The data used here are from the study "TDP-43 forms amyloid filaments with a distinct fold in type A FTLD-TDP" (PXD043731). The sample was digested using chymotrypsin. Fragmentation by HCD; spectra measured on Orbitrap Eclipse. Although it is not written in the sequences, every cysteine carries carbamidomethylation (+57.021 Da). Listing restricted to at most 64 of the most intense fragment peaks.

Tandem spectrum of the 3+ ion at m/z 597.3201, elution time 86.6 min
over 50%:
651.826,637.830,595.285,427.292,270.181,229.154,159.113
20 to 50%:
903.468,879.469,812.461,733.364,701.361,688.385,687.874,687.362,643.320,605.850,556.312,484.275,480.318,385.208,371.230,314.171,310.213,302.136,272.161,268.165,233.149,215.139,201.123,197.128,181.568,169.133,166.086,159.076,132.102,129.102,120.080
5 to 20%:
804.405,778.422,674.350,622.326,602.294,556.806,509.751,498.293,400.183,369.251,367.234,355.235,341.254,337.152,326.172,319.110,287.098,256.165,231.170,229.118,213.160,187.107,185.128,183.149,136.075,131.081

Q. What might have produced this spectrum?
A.
1. RDKFGEAVN[+0.9840]GNLVVGTL (0.95)

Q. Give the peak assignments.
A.
120.080,imm F
132.102,y1
215.139,y2-H2O
233.149,y2
256.165,VVG internal
272.161,y3-H2O
287.098,N[+0.9840]GN internal
369.251,LVVG internal
371.230,y4-H2O
400.183,N[+0.9840]GNL internal
509.751,b9 2+
595.285,b11 2+
651.826,b12 2+
701.361,b13 2+
733.364,b6
804.405,b7
903.468,b8